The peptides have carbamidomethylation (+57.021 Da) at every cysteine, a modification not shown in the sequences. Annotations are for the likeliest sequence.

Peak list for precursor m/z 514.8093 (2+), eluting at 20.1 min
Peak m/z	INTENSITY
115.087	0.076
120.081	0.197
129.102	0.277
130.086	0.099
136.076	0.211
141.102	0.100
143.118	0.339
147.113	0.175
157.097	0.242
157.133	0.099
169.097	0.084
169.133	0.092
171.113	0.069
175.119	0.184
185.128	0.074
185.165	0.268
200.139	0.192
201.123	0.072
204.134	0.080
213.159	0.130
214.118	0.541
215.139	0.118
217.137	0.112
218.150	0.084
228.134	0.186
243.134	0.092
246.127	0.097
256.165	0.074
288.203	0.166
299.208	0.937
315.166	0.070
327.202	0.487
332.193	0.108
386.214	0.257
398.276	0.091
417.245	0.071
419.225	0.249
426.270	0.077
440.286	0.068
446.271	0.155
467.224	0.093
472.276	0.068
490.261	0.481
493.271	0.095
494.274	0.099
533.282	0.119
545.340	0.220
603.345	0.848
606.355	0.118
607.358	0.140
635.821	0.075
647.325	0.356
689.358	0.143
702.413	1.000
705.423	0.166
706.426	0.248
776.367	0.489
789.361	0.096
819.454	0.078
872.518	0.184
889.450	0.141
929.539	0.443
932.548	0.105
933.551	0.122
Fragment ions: [(129.102, "a2"), (130.086, "y1-NH3"), (143.118, "internal-GI-CO"), (147.113, "y1"), (157.097, "b2"), (157.133, "internal-LA-CO"), (171.113, "internal-GI"), (185.128, "internal-LA"), (185.165, "internal-IV-CO"), (200.139, "y2-H2O"), (201.123, "y2-NH3"), (213.159, "internal-IV"), (214.118, "b3"), (218.150, "y2"), (228.134, "internal-GGI"), (299.208, "a4"), (315.166, "y3-NH3"), (327.202, "b4"), (332.193, "y3"), (398.276, "a5"), (419.225, "y4"), (426.270, "b5"), (490.261, "y5"), (603.345, "y6"), (702.413, "y7"), (872.518, "y9"), (929.539, "y10")]
Leading candidate: VGGIVLASNAK
Probability: 0.99
Error: +1.4 ppm | Intensity explained: 60% | Observed mass: 1027.604 Da | Residues whose order the peaks leave open: none

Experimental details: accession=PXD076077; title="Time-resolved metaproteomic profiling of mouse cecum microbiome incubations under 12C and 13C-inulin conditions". The enzyme used for digestion was trypsin. Instrument and fragmentation method: Orbitrap Fusion, HCD.